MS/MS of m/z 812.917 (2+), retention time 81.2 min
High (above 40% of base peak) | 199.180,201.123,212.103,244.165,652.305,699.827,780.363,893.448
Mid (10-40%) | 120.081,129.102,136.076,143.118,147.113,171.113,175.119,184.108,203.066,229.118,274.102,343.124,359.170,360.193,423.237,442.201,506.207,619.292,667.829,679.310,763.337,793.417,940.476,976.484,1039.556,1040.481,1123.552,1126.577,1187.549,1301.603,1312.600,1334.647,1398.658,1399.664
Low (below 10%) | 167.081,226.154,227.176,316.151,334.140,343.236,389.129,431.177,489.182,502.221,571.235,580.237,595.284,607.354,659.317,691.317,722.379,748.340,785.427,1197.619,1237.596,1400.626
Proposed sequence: IIPNFM(ox)LQGGDFTR
Probability: 90%
Runners-up: -
Mods: oxidation on M6 | Chemical formula: C73H113N19O21S | Theoretical neutral mass: 1623.8079 Da | Backbone bonds with an ion: 10 of 13 | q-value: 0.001 | From protein: Peptidyl-prolyl cis-trans isomerase (CSR1_2, A0ABP0CB94) | Position in protein: 75-88 | Neutral mass: 1623.819 Da | Stretches of unproven order: G10-D11, F12-T13
Peak assignments: 120.081 is imm(F); 175.119 is y1; 199.180 is a2; 227.176 is b2; 359.170 is internal-PNF; 423.237 is y3; 506.207 is internal-PNFM(ox); 595.284 is y5; 619.292 is internal-PNFM(ox)L; 652.305 is y6; 667.829 is y12-CH4SO++; 691.317 is y12-NH3++; 699.827 is y12++; 763.337 is y7-NH3; 780.363 is y7; 893.448 is y8; 976.484 is y9-CH4SO; 1040.481 is y9; 1123.552 is y10-CH4SO; 1187.549 is y10; 1237.596 is y11-CH4SO; 1301.603 is y11; 1334.647 is y12-CH4SO; 1398.658 is y12; 1399.664 is y12 isotope

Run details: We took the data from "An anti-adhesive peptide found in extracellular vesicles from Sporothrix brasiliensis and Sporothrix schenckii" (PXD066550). The sample was taken from Sporothrix sp. The digest was prepared with trypsin. Spectra were recorded on Orbitrap Exploris 480 using HCD fragmentation.